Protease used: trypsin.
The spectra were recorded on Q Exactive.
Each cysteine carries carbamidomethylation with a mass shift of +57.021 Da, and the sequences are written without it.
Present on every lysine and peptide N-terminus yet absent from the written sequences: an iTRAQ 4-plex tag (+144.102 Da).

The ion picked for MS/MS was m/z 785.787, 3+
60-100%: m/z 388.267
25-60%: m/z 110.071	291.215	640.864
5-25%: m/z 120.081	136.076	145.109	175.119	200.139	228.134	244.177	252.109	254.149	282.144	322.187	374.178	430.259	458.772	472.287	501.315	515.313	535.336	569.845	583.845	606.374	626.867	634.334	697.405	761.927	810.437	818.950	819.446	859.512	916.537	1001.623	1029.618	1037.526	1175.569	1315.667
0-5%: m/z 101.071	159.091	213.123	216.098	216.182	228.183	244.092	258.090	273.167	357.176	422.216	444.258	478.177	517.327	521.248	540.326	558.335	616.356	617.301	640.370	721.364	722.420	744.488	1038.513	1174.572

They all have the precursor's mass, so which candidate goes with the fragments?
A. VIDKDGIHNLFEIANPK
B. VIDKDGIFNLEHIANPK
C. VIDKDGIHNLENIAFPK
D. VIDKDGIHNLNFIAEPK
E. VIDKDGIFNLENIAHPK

C: VIDKDGIHNLENIAFPK. Ion matches (b and y): 14 for A, 11 for B, 18 for C, 14 for D and 11 for E.

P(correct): 0.99
Ions assigned: y2 (388.267); imm. H (110.071); y1 (291.215); b9++ (640.864); tag ion (145.109); b5 (859.512); y3 (535.336); b6 (916.537); b8++ (583.845); b7 (1029.618); internal IDK (501.315); b3 (472.287); b12++ isotope (819.446); b10++ (697.405); b12++ (818.950); y4 (606.374); b1 (244.177); b6++ (458.772); b7++ (515.313); a7 (1001.623); imm. F (120.081); b11++ (761.927); internal HN (252.109); internal NL-CO (200.139); b5++ (430.259); b12-NH3++ (810.437); internal NL (228.134); internal NLE (357.176); internal EN-CO (216.098); internal GIHN (422.216); internal KDGI (558.335); internal EN (244.092); y3-H2O (517.327); b4 (744.488); a1 (216.182)